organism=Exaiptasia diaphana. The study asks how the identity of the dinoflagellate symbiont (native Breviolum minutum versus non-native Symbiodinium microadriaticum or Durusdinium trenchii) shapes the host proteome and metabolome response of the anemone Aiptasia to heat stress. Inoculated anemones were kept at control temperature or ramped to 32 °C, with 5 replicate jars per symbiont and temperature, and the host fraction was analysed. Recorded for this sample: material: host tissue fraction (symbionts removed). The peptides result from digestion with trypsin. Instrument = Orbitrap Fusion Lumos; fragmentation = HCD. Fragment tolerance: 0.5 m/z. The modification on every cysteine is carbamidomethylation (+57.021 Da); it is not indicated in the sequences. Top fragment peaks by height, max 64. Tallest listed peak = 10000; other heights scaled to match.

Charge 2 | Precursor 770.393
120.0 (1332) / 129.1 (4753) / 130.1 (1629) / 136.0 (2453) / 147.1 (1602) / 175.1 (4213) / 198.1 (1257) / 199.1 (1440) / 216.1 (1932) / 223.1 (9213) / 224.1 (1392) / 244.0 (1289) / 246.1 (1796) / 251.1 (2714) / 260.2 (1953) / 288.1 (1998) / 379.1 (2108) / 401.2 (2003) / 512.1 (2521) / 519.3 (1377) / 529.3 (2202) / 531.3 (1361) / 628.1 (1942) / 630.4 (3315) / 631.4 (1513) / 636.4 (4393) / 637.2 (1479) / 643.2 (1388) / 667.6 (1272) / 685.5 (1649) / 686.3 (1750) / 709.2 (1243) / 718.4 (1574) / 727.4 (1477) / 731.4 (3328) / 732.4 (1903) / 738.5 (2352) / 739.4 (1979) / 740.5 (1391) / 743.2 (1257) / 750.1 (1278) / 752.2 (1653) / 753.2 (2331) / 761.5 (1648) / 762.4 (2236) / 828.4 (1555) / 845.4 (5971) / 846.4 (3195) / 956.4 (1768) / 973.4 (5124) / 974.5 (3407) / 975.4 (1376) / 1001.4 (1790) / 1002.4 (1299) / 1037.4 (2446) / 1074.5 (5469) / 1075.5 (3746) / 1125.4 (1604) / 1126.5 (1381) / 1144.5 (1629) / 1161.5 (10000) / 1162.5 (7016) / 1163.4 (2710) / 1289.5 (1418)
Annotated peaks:
  136.0 imm(Y)
  175.1 y1+
  223.1 a2+
  251.1 b2+
  288.1 y2+
  379.1 b3+
  401.2 y3+
  529.3 y4+
  630.4 y5+
  631.4 y5+ M+1
  731.4 y6+
  732.4 y6+ M+1
  761.5 prec-H2O++
  828.4 y7-NH3+
  845.4 y7+
  846.4 y7+ M+1
  973.4 y8+
  974.5 y8+ M+1
  1074.5 y9+
  1075.5 y9+ M+1
  1161.5 y10+
  1162.5 y10+ M+1
  1289.5 y11+
Top candidate: SYQSTQNTTQLLR
P(correct): 0.99
Also possible: none
Modifications: none
Calculated mass: 1538.7689 Da
Backbone bonds with an ion: 11 of 12
Protein: Enhancer of mRNA-decapping protein 4 (A0A913YNN4)
Location: 924-936
Protein's organism: Exaiptasia diaphana
Precursor neutral mass: 1538.771 Da